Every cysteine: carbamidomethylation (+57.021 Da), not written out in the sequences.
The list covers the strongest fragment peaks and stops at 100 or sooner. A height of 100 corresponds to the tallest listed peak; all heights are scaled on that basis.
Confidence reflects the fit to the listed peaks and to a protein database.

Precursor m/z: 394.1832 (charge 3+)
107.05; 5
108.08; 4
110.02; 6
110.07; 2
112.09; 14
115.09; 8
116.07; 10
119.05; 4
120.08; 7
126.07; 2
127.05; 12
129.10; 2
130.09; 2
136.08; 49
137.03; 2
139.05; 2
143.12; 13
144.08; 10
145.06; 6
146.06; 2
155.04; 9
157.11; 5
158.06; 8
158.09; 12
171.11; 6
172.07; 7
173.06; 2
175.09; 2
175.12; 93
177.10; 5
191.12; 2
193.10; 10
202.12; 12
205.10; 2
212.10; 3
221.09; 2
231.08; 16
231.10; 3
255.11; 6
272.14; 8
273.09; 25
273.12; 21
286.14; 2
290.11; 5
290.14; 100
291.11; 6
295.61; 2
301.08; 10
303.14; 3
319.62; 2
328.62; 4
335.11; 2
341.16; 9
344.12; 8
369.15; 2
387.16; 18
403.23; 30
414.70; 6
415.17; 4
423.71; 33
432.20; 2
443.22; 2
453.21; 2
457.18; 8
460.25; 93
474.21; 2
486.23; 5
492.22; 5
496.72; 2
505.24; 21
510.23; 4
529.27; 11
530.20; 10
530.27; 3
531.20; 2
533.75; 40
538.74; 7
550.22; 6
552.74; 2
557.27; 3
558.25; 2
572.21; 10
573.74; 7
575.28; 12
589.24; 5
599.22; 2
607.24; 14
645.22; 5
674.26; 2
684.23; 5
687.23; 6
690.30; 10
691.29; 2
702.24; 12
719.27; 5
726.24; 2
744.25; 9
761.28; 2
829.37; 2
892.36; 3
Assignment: NGYRDN(deam)GLDR
Reliability: 0.99
Precursor error: +0.8 ppm
Matched intensity: 66%
Cleavages seen: 9 of 9
Neutral mass: 1179.528 Da
Stretches of unproven order: none
Assignments: 112.09 [Imm-R-NH3], 136.08 [Imm-Y], 143.12 [GL-CO internal], 144.08 [a2], 145.06 [N(deam)G-CO internal], 155.04 [b2-NH3], 157.11 [y1-H2O], 158.09 [y1-NH3], 171.11 [GL internal], 172.07 [b2], 173.06 [N(deam)G internal], 175.12 [y1], 193.10 [GY-CO internal], 202.12 [y3²⁺], 221.09 [GY internal], 272.14 [y2-H2O], 273.12 [y2-NH3], 286.14 [N(deam)GL internal], 290.14 [y2], 387.16 [RDN(deam) internal], 403.23 [y3], 414.70 [y7-H2O²⁺], 423.71 [y7²⁺], 443.22 [y4-NH3], 460.25 [y4], 474.21 [b4-NH3], 492.22 [GYRD internal], 496.72 [y8-NH3²⁺], 505.24 [y8²⁺], 533.75 [y9²⁺], 550.22 [YRDN(deam) internal], 557.27 [y5-H2O], 558.25 [y5-NH3], 575.28 [y5], 589.24 [b5-NH3], 690.30 [y6], 761.28 [b7-NH3]

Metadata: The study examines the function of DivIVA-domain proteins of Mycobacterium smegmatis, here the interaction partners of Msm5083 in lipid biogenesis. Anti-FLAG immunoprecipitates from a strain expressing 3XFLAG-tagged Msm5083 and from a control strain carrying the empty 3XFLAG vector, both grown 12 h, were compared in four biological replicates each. Experimental condition: organism: Mycobacterium smegmatis; material: cell lysate immunoprecipitate; treatment: anti-FLAG pull-down; time: 12 h growth. The protein sample was treated with trypsin for digestion. Instrument used: orbitrap. Fragmentation used: HCD.